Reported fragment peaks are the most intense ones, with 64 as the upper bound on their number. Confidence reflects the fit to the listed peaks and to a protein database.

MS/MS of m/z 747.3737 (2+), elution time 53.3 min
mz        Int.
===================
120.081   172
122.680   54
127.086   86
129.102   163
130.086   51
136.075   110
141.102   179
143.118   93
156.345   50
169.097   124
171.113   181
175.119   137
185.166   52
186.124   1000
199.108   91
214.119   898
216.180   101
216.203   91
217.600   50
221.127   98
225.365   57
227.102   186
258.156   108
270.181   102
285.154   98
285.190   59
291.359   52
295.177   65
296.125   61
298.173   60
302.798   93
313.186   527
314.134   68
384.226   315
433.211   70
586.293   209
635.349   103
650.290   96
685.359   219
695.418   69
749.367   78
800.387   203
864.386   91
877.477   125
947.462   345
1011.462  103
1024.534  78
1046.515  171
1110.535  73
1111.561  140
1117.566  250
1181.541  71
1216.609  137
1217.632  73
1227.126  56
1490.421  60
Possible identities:
  NVVAVFDVGAAEM(ox)R, secure
PTMs: oxidation on M13
Molecular formula: C64H104N18O21S
Explained intensity: 65%
Bond coverage: 8 of 13
Observed mass: 1492.733 Da
Residues whose order the peaks leave open: N1-V2, G9-M13
Ions assigned:
186.124  a2
214.119  b2
313.186  b3
947.462  y9-CH4SO
384.226  b4
1117.566  y11-CH4SO
685.359  y7-CH4SO
586.293  y6-CH4SO
800.387  y8-CH4SO
171.113  int(VA)
120.081  imm F
175.119  y1
258.156  y2-CH4SO
1011.462  y9
270.181  int(VVA)
650.290  y6
143.118  int(VA-CO)
864.386  y8
749.367  y7
1110.535  y10
1181.541  y11
433.211  int(AVFD)
295.177  b3-H2O
285.190  a3

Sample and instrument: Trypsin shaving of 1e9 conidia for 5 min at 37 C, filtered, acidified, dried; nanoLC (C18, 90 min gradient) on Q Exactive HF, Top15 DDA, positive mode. Experimental condition: material: conidial surface peptides (trypsin shaving); medium: potato dextrose agar. Cleavage enzyme: trypsin. Acquired on Q Exactive HF.